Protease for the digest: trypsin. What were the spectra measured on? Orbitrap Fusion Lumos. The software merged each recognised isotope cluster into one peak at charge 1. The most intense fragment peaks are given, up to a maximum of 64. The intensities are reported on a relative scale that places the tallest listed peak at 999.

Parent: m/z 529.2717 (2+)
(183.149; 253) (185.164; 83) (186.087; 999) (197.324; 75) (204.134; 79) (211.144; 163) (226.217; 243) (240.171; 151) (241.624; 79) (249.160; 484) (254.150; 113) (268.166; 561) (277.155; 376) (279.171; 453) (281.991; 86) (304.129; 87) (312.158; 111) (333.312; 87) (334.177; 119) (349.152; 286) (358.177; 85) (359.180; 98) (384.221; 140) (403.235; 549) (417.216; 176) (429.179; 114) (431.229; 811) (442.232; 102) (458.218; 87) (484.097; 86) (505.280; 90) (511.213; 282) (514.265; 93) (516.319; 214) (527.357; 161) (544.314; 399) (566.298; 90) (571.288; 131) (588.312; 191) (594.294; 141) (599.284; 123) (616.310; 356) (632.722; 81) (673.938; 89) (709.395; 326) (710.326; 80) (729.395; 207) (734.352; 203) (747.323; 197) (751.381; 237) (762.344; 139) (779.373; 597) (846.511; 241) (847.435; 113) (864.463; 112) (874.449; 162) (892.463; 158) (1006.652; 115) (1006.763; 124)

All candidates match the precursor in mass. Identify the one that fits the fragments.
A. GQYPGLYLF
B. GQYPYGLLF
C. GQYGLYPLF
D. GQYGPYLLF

Choose A, GQYPGLYLF.

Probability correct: 0.98
Ion assignments: {"y2": 279.171, "y3": 442.232, "y6": 709.395, "b2": 186.087, "b3": 349.152, "b6": 616.310, "b7": 779.373, "b8": 892.463, "b4-NH3": 429.179, "b6-NH3": 599.284, "b7-NH3": 762.344, "b8-H2O": 874.449, "a6": 588.312, "a7": 751.381, "a8": 864.463, "int(PGL)": 268.166, "int(GLY)": 334.177, "int(YPGL)": 431.229, "int(PGLYL)": 544.314}